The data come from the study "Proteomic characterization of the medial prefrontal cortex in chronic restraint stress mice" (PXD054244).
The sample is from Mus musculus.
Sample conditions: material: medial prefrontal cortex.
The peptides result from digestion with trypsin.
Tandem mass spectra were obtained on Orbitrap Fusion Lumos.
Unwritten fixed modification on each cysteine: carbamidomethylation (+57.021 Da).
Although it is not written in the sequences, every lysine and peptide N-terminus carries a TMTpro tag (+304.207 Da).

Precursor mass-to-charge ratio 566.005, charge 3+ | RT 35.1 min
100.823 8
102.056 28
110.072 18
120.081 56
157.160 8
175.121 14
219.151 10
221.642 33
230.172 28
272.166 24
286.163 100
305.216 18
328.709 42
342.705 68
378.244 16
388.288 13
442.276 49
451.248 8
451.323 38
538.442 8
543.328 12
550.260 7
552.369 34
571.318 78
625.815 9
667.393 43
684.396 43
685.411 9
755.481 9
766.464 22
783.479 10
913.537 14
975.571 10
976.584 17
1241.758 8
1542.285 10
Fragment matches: y1 at 451.323; y2 at 552.369; y3 at 667.393; y4 at 766.464; y5 at 913.537; b1 at 442.276; b1 2+ at 221.642; b2 at 571.318; b2 2+ at 286.163; b3 at 684.396; b3 2+ at 342.705; b4 at 783.479; a2 at 543.328; a4 at 755.481; immonium E at 102.056; immonium H at 110.072; immonium F at 120.081; intact tag at 305.216
Ranking: {"HELVFVDTK": "99%"}
PTMs: only the fixed ones
Monoisotopic mass: 1694.9853 Da
Matched intensity: 73%
Cleavages seen: 8 of 8
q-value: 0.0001
Source protein: Zinc finger and BTB domain-containing protein 11 (Zbtb11, G5E8B9)
Protein positions: 178-186